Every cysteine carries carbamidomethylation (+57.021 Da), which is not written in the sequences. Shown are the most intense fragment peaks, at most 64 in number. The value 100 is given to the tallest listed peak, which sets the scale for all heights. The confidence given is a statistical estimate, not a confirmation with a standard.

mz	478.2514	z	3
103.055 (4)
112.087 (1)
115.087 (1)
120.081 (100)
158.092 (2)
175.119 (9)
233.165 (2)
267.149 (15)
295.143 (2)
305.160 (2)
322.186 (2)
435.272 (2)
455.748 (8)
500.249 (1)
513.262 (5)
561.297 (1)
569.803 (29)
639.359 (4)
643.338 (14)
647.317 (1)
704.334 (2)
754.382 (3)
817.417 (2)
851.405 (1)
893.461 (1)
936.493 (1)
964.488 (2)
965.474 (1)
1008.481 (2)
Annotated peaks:
mz,ion
175.119,y1
322.186,y2
435.272,y3
639.359,y5
754.382,y6
455.748,y7++
513.262,y8++
569.803,y9++
643.338,y10++
295.143,b2
851.405,b7
158.092,y1-NH3
305.160,y2-NH3
893.461,y7-NH3
1008.481,y8-NH3
561.297,y9-NH3++
267.149,a2
500.249,int LDRD
112.087,Imm-R-NH3
120.081,Imm-F
Matches:
1. FFLDRDGFLFR (prob. 90%)
2. FFIDRDGFLFR (prob. 5%)
Mass alone cannot separate the I and L versions.
Mods: none; Theoretical neutral mass: 1431.7299 Da; Precursor mass error: +1.7 ppm; Bond coverage: 10 of 10; Observed mass: 1431.732 Da; Residues the ladder does not order: none

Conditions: Sample species: Homo sapiens. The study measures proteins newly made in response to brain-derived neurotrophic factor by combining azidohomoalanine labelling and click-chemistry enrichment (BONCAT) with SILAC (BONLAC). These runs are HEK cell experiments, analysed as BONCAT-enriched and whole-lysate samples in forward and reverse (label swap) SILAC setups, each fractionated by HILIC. Experimental condition: material: cultured cells; fraction: HILIC fraction 8. Digestion enzyme: trypsin. These are HCD spectra.